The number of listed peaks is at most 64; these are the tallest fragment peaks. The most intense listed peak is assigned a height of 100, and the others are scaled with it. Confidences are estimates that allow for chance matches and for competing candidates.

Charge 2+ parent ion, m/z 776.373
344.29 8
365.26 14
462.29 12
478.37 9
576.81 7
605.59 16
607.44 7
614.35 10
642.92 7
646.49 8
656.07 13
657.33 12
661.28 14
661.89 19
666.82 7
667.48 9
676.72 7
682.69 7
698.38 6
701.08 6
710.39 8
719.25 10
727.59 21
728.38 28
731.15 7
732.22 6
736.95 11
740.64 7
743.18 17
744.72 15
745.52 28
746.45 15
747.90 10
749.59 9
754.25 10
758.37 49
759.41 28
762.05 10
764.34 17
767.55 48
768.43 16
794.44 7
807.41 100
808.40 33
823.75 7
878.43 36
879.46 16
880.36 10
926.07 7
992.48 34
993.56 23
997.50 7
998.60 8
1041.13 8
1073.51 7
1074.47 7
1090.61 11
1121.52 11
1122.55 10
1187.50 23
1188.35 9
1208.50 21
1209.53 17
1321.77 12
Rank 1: TELSENAPTMIAM[Oxidation]K - 0.95
PTMs: oxidation on M13; Molecular formula: C64H110N16O24S2; Theoretical neutral mass: 1550.7320 Da; Matched intensity: 54%; Residues the ladder does not order: T1-E2, T9-M10, A12-K14
Ion assignments: 344.29 = b3, 365.26 = y3, 478.37 = y4, 657.33 = b6-NH3, 661.28 = y12++, 710.39 = y6, 728.38 = b7-NH3, 745.52 = b7, 746.45 = b7 M+1, 767.55 = precursor-H2O++, 807.41 = y7, 808.40 = y7 M+1, 878.43 = y8, 879.46 = y8 M+1, 992.48 = y9, 993.56 = y9 M+1, 1074.47 = b10, 1121.52 = y10, 1122.55 = y10 M+1, 1187.50 = b11, 1188.35 = b11 M+1, 1208.50 = y11, 1209.53 = y11 M+1, 1321.77 = y12

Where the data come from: Proteins were proteolysed with trypsin. Instrument used: LTQ Orbitrap Velos. Fragmentation used: CID. Fragments were measured at unit resolution, so match them within 0.5 m/z.